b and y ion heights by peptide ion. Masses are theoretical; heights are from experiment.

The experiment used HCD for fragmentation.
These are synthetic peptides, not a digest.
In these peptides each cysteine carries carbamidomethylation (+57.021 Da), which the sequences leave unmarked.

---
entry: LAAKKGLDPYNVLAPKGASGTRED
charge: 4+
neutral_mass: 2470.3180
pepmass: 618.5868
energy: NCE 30
mz: [134.045, 185.128, 256.166, 332.648, 341.734, 384.261, 399.248, 447.774, 460.725, 472.248, 509.252, 512.355, 529.306, 544.770, 558.953, 569.377, 577.258, 579.673, 586.327, 597.295, 601.312, 603.352, 635.861, 650.846, 664.290, 682.461, 692.403, 696.695, 707.868, 727.922, 735.327, 739.394, 763.073, 786.752, 789.400, 792.348, 797.488, 837.926, 895.439, 920.443, 980.492, 1017.496, 1044.540, 1057.604, 1088.533, 1201.617, 1270.715]
h: [4, 43, 5, 1, 1, 2, 76, 7, 11, 1, 92, 3, 27, 48, 59, 4, 7, 1, 30, 4, 100, 2, 29, 42, 16, 8, 8, 12, 91, 10, 8, 7, 40, 33, 20, 45, 34, 55, 6, 5, 6, 31, 3, 3, 10, 6, 2]
label: ["y1", "b2", "b3", "y6++", "b7++", "b4", "b8++", "b9++", "y9++", "y14+++", "y10++", "b5", "b10++", "y11++", "y16+++", "b6", "y5", "b17+++", "b11++", "y17+++", "y12++", "b18+++", "b12++", "y13++", "y6", "b7", "b13++", "y20+++", "y14++", "b14++", "y7", "y21+++", "y22+++", "y23+++", "y15++", "y8", "b8", "y16++", "y17++", "y9", "y19++", "y10", "y20++", "b10", "y11", "y12", "b12"]

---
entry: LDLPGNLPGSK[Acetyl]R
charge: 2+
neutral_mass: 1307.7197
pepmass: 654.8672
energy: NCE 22
mz: [229.118, 342.202, 439.255, 484.270, 540.812, 586.331, 610.320, 699.415, 723.404, 813.458, 870.479, 967.532]
h: [3, 7, 1, 100, 24, 35, 3, 5, 11, 2, 4, 21]
label: ["b2", "b3", "b4", "y9++", "y10++", "y5", "b6", "y6", "b7", "y7", "y8", "y9"]

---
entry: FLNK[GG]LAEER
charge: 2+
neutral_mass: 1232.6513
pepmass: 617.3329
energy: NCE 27
mz: [175.119, 261.160, 304.162, 430.235, 433.204, 487.257, 504.241, 543.799, 617.325, 730.425, 859.463, 930.504, 973.506]
h: [2, 3, 3, 1, 2, 6, 5, 3, 100, 1, 4, 1, 12]
label: ["y1", "b2", "y2", "y6++", "y3", "y7++", "y4", "y8++", "y5", "b5", "y6", "b7", "y7"]

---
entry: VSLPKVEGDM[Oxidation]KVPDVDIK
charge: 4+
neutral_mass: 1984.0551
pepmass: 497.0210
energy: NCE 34
mz: [147.113, 187.108, 260.197, 343.690, 375.224, 393.224, 474.292, 525.340, 530.280, 530.789, 562.631, 589.319, 600.326, 600.818, 616.813, 629.336, 650.352, 681.334, 686.372, 698.879, 730.869, 785.440, 794.916, 843.443, 913.535]
h: [30, 23, 77, 9, 10, 1, 19, 4, 1, 13, 20, 5, 3, 7, 4, 6, 1, 5, 100, 6, 10, 14, 6, 16, 3]
label: ["y1", "b2", "y2", "y6++", "y3", "y7++", "y4", "b5", "y14+++", "y9++", "y15+++", "y5", "y16+++", "b11++", "y11++", "y17+++", "b12++", "y12++", "y6", "b13++", "y13++", "y7", "y14++", "y15++", "y8"]

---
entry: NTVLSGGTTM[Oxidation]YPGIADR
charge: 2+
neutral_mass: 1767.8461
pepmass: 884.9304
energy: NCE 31
mz: [175.119, 216.098, 290.146, 315.166, 361.183, 428.250, 515.282, 531.289, 628.341, 791.405, 938.440, 1039.488, 1140.535, 1141.519, 1197.557, 1254.578, 1341.610, 1454.694]
h: [24, 83, 11, 95, 27, 16, 10, 11, 89, 37, 16, 24, 14, 6, 23, 60, 100, 45]
label: ["y1", "b2", "y2", "b3", "y3", "b4", "b5", "y5", "y6", "y7", "y8", "y9", "y10", "b11", "y11", "y12", "y13", "y14"]

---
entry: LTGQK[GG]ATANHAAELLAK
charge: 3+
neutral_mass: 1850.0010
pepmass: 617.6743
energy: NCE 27
mz: [147.113, 215.139, 218.150, 331.234, 400.219, 426.751, 444.318, 483.772, 519.291, 568.794, 569.814, 604.313, 605.333, 639.831, 642.357, 644.398, 704.352, 713.394, 715.435, 726.402, 760.894, 817.436, 818.942, 852.955, 869.466, 999.522, 1037.574, 1138.621, 1209.659]
h: [13, 24, 12, 3, 4, 7, 4, 5, 6, 6, 12, 4, 28, 2, 5, 14, 11, 3, 18, 37, 9, 5, 100, 5, 32, 4, 4, 5, 5]
label: ["y1", "b2", "y2", "y3", "b4", "y8++", "y4", "y9++", "y10++", "b10++", "y11++", "b11++", "y12++", "b12++", "b5", "y6", "b13++", "b6", "y7", "y13++", "b14++", "b15++", "y15++", "b16++", "y16++", "b9", "y10", "y11", "y12"]

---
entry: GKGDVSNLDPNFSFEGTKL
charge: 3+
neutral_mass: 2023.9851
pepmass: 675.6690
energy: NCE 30
mz: [132.102, 186.124, 260.197, 358.172, 418.266, 457.241, 544.273, 547.309, 570.290, 658.315, 694.377, 771.400, 781.409, 886.427, 928.477, 1042.520, 1097.522, 1139.573]
h: [58, 18, 40, 9, 35, 40, 25, 40, 75, 65, 38, 25, 62, 100, 36, 27, 9, 65]
label: ["y1", "b2", "y2", "b4", "y4", "b5", "b6", "y5", "y10++", "b7", "y6", "b8", "y7", "b9", "y8", "y9", "b11", "y10"]

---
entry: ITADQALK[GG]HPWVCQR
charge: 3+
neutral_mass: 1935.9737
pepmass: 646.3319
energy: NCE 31
mz: [175.119, 215.139, 401.203, 423.208, 463.208, 491.737, 562.277, 600.299, 612.806, 669.348, 704.867, 748.356, 768.896, 817.909, 826.410, 845.409, 861.928, 912.452, 982.468, 1092.580, 1224.605]
h: [7, 24, 4, 16, 10, 7, 11, 3, 13, 16, 39, 7, 19, 4, 55, 68, 100, 69, 33, 5, 8]
label: ["y1", "b2", "b4", "y6++", "y3", "y7++", "y4", "b6", "y8++", "y9++", "y10++", "y5", "y11++", "b13++", "y12++", "y6", "y13++", "y14++", "y7", "b9", "y8"]